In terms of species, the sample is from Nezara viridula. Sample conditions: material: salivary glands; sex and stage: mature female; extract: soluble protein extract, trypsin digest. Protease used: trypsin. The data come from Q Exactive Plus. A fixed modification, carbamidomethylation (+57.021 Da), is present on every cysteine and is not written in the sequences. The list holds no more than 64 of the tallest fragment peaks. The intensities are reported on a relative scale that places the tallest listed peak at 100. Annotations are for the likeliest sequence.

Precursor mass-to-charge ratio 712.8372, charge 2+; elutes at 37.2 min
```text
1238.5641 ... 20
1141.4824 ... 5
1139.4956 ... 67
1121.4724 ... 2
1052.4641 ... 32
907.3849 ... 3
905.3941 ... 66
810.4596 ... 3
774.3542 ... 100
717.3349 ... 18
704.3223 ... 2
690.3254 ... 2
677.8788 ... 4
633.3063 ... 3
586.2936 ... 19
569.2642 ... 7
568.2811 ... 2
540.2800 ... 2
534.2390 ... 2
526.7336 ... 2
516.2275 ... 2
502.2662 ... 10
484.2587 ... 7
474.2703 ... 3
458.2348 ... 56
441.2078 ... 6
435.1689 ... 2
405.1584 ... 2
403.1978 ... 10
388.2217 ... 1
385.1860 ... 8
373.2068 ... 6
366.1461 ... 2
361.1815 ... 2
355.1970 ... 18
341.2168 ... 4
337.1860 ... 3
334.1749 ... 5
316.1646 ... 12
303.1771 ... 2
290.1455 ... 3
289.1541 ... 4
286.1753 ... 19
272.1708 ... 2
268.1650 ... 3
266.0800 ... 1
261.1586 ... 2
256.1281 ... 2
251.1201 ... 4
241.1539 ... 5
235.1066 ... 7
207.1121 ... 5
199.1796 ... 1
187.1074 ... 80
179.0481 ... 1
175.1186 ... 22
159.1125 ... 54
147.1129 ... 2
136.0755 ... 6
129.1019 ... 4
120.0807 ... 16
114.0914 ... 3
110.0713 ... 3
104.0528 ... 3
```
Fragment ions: 104.0528 [imm M] | 120.0807 [imm F] | 159.1125 [a2] | 175.1186 [y1] | 187.1074 [b2] | 207.1121 [int(SF-CO)] | 235.1066 [int(SF)] | 268.1650 [b3-H2O] | 286.1753 [b3] | 290.1455 [y2] | 316.1646 [int(VSF-H2O)] | 334.1749 [int(VSF)] | 355.1970 [b4-H2O] | 361.1815 [y3] | 366.1461 [int(SFM)] | 373.2068 [b4] | 441.2078 [y4-NH3] | 458.2348 [y4] | 502.2662 [b5-H2O] | 526.7336 [y9++] | 568.2811 [y5-H2O] | 569.2642 [y5-NH3] | 586.2936 [y5] | 633.3063 [b6-H2O] | 690.3254 [b7-H2O] | 704.3223 [p-NH3++] | 717.3349 [y6] | 774.3542 [y7] | 905.3941 [y8] | 1052.4641 [y9] | 1139.4956 [y10] | 1238.5641 [y11]
Ranked matches:
1) SVVSFMGMQPADR	almost certain
Monoisotopic mass: 1423.6588 Da | Matched intensity: 87% | Bonds covered: 11 of 12 | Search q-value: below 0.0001 | Source protein: Coatomer subunit gamma (NEZAVI_LOCUS12748, A0A9P0HLX3) | Position in protein: 805-817 | Order taken from the database: S1-V2